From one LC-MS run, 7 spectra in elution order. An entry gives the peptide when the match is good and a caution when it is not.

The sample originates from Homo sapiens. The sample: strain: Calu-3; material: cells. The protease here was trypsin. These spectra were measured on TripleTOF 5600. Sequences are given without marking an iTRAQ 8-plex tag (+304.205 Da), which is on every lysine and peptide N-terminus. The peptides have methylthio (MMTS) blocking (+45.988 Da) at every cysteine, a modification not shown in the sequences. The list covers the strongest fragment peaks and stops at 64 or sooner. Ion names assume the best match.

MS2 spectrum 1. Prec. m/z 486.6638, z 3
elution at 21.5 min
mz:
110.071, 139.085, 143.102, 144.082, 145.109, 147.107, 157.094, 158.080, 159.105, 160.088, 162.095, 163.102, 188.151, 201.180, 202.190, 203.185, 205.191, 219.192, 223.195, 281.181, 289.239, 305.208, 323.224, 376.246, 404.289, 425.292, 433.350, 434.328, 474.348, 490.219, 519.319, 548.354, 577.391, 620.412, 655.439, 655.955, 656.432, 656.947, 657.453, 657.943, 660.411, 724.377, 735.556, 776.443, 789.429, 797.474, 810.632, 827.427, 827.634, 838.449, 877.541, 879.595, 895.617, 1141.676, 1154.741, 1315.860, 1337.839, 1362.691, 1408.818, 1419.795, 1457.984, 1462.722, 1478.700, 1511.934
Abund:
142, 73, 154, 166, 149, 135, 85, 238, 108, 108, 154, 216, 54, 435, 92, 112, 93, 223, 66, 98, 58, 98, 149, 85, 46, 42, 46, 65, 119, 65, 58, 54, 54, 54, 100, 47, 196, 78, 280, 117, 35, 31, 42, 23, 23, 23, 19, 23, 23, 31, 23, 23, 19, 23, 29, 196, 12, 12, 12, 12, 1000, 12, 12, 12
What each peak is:
160.088	y3²⁺
404.289	b1
895.617	b6-H2O
Proposed peptide: VLGLLLLLGSR
P(correct): 60%

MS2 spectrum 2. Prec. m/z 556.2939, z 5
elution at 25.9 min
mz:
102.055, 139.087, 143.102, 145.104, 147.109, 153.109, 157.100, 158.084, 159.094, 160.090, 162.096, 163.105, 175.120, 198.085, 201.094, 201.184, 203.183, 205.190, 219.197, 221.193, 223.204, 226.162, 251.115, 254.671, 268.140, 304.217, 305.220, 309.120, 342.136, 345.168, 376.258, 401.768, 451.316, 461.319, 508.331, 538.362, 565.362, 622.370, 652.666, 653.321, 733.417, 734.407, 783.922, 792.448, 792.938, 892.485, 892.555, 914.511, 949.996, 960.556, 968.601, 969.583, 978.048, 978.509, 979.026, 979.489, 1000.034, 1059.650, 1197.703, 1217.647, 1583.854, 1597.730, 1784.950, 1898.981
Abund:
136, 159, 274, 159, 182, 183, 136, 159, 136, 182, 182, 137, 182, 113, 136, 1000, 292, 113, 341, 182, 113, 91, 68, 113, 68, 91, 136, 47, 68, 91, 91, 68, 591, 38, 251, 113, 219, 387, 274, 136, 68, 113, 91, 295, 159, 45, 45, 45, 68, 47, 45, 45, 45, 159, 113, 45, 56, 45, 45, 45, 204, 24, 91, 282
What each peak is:
451.316	y1
1898.981	b13
652.666	b14³⁺
508.331	y2
565.362	y3
1583.854	b10
978.509	b14²⁺
102.055	Imm-E
254.671	y2²⁺
734.407	y5-NH3
226.162	y1²⁺
783.922	b10-NH3²⁺
733.417	y5-H2O
949.996	b13²⁺
892.485	b12²⁺
461.319	b1
Proposed peptide: RLQQQQRPEDAEDGAEGGGK
P(correct): 90%
Formula: C100[13C]14H189N37[15N]2O41
Calculated mass: 2776.4314 Da
Protein's organism: Homo sapiens

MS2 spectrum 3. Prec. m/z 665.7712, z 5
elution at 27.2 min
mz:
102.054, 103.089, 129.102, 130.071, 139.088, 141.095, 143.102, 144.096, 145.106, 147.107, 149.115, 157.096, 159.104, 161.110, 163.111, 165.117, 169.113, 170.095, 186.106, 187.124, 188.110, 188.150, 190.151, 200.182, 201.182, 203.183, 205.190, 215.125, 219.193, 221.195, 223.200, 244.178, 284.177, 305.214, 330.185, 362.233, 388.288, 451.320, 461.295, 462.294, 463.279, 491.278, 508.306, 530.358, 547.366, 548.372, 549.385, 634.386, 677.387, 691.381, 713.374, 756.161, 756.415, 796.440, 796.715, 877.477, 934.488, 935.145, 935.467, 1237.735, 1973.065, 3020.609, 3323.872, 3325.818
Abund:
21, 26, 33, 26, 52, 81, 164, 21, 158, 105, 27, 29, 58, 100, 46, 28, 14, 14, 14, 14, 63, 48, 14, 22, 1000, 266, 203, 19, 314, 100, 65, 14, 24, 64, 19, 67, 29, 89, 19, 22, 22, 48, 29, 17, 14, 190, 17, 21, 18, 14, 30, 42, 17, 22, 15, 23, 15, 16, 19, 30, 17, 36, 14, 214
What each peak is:
548.372	y2
451.320	y1
362.233	b1
305.214	cleaved tag
491.278	b2
462.294	b3²⁺
463.279	a2
102.054	Imm-E
530.358	y2-H2O
Proposed peptide: GEKEEENKDDEEKPK
P(correct): 90%
Formula: C108[13C]35H238N35[15N]5O48
Calculated mass: 3323.8438 Da
Protein's organism: Homo sapiens

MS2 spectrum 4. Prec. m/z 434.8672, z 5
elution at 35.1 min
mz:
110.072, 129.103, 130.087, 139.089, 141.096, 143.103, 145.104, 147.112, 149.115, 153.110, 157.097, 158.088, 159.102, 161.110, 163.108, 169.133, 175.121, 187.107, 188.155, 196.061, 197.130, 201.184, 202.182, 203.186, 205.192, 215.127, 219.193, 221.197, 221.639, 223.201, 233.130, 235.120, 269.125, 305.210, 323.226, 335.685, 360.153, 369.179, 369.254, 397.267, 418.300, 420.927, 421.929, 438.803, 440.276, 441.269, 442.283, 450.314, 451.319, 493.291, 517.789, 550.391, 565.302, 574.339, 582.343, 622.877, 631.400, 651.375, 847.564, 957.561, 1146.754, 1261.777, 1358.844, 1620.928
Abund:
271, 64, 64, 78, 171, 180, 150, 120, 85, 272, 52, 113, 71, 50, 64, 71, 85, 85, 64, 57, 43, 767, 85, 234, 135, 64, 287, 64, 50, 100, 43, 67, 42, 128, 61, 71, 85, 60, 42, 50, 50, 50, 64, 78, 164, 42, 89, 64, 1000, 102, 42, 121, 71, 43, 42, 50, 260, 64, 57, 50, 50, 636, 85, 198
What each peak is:
451.319	y1
1261.777	b6
631.400	b6²⁺
1620.928	b9
305.210	cleaved tag
550.391	y2
360.153	internal DPF
1358.844	b7
438.803	b2-NH3²⁺
369.179	internal PVGD
622.877	b6-NH3²⁺
1146.754	b5
369.254	b1²⁺
Proposed peptide: KRPVGDPFDVK
P(correct): 99%
Formula: C78[13C]21H164N25[15N]3O25
Calculated mass: 2169.3038 Da
Protein's organism: Homo sapiens

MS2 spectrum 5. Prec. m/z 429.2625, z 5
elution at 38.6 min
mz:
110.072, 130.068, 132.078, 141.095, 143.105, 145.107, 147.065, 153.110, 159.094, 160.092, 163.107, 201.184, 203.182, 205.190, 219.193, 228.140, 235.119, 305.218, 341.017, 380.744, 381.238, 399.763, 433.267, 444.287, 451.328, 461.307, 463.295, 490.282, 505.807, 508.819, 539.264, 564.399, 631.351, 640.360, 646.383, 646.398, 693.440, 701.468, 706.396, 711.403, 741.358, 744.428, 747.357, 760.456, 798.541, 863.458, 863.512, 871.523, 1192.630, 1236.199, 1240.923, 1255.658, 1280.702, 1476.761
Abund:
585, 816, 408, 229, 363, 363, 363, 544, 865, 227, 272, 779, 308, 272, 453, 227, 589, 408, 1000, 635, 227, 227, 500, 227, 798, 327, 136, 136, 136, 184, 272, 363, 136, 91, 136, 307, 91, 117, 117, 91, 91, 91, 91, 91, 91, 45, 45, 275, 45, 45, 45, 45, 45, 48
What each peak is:
451.328	y1
110.072	Imm-H
564.399	y2
461.307	b1
646.398	b3
871.523	b5
399.763	y4²⁺
508.819	y6²⁺
701.468	y3
Proposed peptide: RANPQVGVAFPHIK
P(correct): 90%
Formula: C84[13C]14H160N28[15N]2O23
Calculated mass: 2141.2683 Da
Protein's organism: Homo sapiens

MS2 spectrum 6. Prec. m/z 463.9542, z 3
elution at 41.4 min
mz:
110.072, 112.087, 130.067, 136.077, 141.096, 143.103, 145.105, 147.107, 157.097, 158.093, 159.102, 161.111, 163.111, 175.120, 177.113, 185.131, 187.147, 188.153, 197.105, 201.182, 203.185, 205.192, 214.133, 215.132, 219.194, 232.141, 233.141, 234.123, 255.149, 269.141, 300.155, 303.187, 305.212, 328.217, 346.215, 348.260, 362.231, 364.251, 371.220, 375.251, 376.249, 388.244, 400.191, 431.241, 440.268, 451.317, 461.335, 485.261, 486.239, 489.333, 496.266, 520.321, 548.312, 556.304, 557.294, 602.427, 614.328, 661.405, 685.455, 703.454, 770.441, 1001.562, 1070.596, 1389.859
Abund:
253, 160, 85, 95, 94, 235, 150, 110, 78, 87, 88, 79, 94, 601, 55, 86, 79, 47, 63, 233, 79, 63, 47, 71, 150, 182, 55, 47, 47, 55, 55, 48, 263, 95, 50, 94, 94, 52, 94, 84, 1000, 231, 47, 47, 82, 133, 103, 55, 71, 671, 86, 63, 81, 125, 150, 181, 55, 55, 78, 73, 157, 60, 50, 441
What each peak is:
376.249	b1
489.333	b2
175.120	y1
1389.859	p
305.212	cleaved tag
388.244	y3
602.427	b3
112.087	Imm-R-NH3
770.441	y7-H2O
556.304	y5-H2O
461.335	a2
348.260	a1
371.220	y3-NH3
158.093	y1-NH3
185.131	internal LA
685.455	b4-H2O
703.454	b4
486.239	y4-NH3
300.155	internal LAD
485.261	y4-H2O
Proposed peptide: ALLTLADGRR
P(correct): 98%
Formula: C53[13C]7H108N19[15N]O17
Calculated mass: 1388.8407 Da
Protein's organism: Homo sapiens

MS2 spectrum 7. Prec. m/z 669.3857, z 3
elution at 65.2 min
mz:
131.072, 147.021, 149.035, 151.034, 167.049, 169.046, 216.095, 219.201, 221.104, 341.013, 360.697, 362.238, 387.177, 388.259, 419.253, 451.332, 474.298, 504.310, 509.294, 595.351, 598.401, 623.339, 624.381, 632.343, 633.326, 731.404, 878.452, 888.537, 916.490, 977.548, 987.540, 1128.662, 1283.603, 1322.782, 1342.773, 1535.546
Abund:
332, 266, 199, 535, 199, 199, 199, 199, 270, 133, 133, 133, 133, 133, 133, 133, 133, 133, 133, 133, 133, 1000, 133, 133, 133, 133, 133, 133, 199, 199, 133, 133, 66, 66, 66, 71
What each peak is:
623.339	b3
977.548	y8
362.238	b1
509.294	b2
595.351	y10²⁺
632.343	y5
731.404	y6
1128.662	b8
Proposed peptide: GFNPPVLVFVQSIER
P(correct): 99%
Formula: C87[13C]7H148N23[15N]O24
Calculated mass: 2005.1304 Da
Protein's organism: Homo sapiens